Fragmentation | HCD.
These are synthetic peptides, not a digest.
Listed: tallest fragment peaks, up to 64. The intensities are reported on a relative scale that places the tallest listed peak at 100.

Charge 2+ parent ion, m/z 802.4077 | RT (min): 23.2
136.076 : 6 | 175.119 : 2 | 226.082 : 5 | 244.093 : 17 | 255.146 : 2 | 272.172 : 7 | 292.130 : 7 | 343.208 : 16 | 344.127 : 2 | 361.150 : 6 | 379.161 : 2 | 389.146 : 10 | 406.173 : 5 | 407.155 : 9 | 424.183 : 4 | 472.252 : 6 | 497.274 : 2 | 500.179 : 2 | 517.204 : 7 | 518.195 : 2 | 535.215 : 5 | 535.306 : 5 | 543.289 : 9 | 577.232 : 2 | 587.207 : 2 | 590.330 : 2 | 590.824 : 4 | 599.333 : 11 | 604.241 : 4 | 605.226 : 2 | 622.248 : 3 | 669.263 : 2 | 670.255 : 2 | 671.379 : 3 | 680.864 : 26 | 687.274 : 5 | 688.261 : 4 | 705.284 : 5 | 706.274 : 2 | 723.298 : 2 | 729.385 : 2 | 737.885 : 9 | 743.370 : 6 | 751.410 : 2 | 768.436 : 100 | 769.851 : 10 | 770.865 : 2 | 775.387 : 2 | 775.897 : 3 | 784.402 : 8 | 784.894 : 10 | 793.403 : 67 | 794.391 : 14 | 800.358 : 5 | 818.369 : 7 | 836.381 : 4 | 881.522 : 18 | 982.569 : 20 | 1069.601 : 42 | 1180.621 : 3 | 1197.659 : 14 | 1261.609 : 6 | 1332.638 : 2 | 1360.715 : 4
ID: ENYQSTLPKAEAPR (prob. 0.99)
Modified residues: none
Molecular formula: C69H110N20O24
Order not fixed by the main ion series: none
Identified fragments: y7 (768.436), precursor-18^2 (793.403), y10 (1069.601), y12^2 (680.864), y9 (982.569), y8 (881.522), b2 (244.093), y3 (343.208), y11 (1197.659), y11^2 (599.333), b3-18 (389.146), y13^2 (737.885), y5 (543.289), b3 (407.155), b4-18 (517.204), internal-YQ (292.130), y2 (272.172), b7-18 (818.369), y4 (472.252), Y immonium (136.076), b11 (1261.609), internal-NYQ (406.173), b2-18 (226.082), b4 (535.215), b6-18 (705.284), y10^2 (535.306), b7 (836.381), b5-18 (604.241), y11-17^2 (590.824), y12 (1360.715), y6 (671.379), b5 (622.248), b12 (1332.638), y11-18^2 (590.330), b5-17 (605.226), b6 (723.298), y2-17 (255.146), y7-17 (751.410), y1 (175.119), internal-PKAEA (497.274), b6-17 (706.274), a3 (379.161)